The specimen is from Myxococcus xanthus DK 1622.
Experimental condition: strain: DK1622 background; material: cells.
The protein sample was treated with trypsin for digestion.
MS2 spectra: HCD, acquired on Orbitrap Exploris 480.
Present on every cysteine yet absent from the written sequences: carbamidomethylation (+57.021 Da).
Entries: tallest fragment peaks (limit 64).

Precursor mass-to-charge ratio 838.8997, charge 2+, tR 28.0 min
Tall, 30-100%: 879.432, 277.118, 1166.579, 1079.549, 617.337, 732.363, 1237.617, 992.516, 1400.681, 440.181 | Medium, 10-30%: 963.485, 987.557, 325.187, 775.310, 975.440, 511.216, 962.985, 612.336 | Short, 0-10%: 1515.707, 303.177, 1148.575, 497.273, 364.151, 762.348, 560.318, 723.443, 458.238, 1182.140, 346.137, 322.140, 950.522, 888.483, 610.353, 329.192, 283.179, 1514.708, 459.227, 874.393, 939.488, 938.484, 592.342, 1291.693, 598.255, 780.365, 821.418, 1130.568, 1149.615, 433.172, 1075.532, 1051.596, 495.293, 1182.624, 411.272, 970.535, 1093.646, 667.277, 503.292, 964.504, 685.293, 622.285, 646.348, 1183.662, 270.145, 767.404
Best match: FEYASSLFDGGTVQR
Confidence: 99%
Mods: none | Formula: C75H109N19O25 | Error: +0.4 ppm | Explained intensity: 67% | Stretches of unproven order: F1-E2, T12-V13, Q14-R15
Assignments:
- y8, 879.43
- b2, 277.12
- y11, 1166.58
- y10, 1079.55
- y6, 617.34
- y7, 732.36
- y12, 1237.62
- y9, 992.52
- y13, 1400.68
- b3, 440.18
- b4, 511.22
- y2, 303.18
- y11-H2O, 1148.58
- int EYA, 364.15
- y5, 560.32
- int EYA-H2O, 346.14
- int YAS, 322.14
- b5, 598.26
- b6-H2O, 667.28
- y4, 503.29